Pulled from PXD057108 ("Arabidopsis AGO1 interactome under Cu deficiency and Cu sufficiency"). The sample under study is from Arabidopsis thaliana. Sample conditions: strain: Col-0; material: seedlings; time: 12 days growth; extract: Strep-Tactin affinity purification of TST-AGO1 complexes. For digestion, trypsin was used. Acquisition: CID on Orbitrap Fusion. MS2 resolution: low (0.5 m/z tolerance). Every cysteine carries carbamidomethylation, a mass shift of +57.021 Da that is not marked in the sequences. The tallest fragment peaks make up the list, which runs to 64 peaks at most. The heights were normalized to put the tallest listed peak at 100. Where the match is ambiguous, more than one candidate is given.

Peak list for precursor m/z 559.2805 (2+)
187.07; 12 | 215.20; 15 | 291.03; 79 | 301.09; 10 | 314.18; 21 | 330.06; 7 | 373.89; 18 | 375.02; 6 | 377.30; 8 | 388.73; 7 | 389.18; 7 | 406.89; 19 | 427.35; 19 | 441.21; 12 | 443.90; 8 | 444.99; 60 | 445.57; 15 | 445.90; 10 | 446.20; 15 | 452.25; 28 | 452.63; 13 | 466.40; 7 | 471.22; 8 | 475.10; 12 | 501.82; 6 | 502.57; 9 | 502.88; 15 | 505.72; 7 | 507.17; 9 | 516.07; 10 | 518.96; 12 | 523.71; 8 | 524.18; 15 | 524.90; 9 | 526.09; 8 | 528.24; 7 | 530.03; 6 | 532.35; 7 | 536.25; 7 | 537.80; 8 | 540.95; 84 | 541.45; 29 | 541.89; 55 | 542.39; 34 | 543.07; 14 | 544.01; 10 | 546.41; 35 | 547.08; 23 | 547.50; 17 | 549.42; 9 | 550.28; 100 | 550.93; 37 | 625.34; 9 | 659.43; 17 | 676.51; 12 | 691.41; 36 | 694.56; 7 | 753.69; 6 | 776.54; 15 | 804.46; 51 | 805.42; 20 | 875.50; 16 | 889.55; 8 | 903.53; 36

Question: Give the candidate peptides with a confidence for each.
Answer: DVVLDQADSR (prob. 99%)

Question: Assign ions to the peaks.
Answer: b2 (215.20) | b3 (314.18) | y3 (377.30) | b4 (427.35) | y9^2 (501.82) | b5 (542.39) | p-18^2 (550.28) | y6 (691.41) | y7 (804.46) | y7 M+1 (805.42) | y8 (903.53)

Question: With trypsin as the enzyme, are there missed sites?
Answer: Zero.

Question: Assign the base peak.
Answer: Ion p-18^2 is the peak at m/z 550.28: the whole peptide after loss of water.